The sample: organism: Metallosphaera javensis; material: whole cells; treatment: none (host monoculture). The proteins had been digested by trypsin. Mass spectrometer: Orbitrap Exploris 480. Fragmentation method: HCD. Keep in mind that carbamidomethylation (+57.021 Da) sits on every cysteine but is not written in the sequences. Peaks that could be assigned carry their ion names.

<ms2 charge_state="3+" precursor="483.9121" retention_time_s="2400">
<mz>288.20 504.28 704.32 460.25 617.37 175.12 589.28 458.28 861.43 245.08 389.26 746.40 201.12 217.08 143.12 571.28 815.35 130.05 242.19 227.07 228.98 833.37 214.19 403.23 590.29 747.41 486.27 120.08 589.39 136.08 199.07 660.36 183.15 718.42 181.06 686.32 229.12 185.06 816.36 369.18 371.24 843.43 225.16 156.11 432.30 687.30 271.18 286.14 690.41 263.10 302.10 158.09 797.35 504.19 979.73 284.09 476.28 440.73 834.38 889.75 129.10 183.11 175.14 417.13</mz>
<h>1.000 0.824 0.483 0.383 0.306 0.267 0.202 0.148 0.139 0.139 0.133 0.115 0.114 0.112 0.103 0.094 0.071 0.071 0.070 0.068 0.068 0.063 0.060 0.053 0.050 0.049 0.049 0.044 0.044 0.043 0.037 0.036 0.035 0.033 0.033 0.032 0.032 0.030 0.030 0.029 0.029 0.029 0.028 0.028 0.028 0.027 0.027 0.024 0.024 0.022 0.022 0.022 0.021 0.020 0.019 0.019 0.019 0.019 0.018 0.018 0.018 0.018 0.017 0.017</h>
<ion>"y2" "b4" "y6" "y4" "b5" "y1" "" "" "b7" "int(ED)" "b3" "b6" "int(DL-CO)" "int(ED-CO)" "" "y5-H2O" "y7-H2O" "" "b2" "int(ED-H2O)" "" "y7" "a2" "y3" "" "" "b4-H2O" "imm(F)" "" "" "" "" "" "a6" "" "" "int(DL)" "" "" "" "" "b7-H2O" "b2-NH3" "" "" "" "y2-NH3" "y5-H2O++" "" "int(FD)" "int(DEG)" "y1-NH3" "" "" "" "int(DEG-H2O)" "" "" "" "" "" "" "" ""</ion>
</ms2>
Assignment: K[Methyl]VFDLEDEGDIR, probability 90%
Molecular formula: C63H100N16O23 | Calculated monoisotopic mass: 1448.7147 Da | Explained intensity: 78% | Cleavages seen: 10 of 11 | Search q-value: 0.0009 | Precursor neutral mass: 1448.714 Da | Residues whose order the peaks leave open: K1-V2